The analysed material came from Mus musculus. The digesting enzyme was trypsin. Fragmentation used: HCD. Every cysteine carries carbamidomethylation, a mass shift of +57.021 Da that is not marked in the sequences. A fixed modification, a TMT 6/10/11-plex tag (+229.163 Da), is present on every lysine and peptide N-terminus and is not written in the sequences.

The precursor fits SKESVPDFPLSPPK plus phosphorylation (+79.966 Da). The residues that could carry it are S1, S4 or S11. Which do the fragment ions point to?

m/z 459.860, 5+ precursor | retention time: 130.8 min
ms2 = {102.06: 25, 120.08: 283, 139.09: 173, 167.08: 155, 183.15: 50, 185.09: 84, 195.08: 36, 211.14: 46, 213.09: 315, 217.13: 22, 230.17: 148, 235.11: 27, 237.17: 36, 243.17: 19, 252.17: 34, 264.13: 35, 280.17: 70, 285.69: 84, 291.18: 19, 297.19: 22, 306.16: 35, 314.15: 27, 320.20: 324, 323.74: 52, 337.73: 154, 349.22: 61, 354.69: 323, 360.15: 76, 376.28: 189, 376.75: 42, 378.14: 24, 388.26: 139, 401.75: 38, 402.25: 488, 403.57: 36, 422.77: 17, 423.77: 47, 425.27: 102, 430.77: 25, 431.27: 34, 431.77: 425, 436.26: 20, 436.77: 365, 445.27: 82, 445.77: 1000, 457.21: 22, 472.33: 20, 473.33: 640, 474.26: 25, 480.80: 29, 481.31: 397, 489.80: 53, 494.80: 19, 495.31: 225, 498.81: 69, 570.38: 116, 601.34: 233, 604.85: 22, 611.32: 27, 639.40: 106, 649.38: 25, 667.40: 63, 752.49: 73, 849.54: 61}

Site = S11; peptide = SKESVPDFPLS(ph)PPK. The assignment to S11 agrees with b4^2+ at 445.77, b5^2+ at 495.31 and b7^2+ at 601.34, while the assignment to S4 does not. b3^2+ at 402.25, b4^2+ at 445.77 and b7^2+ at 601.34: consistent with S11, not with S1.

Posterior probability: 99%
What each peak is:
b4^2+ 445.77
y2 473.33
b3^2+ 402.25
b4-H2O^2+ 436.77
y4-H3PO4^2+ 320.20
int. PD 213.09
imm F 120.08
b7^2+ 601.34
b5^2+ 495.31
y1 376.28
b2^2+ 337.73
tag ion 230.17
y3 570.38
y4-H3PO4 639.40
y6-H3PO4^2+ 425.27
int. PD-CO 185.09
y3^2+ 285.69
int. PDF 360.15
y5-H3PO4 752.49
y7-H3PO4^2+ 498.81
y6-H3PO4 849.54
int. PL-CO 183.15
int. PL 211.14
y5-H3PO4^2+ 376.75
y2^2+ 237.17
imm E 102.06
y6^2+ 474.26
int. PLS(ph) 378.14
int. PDFP 457.21
y9-H3PO4^2+ 604.85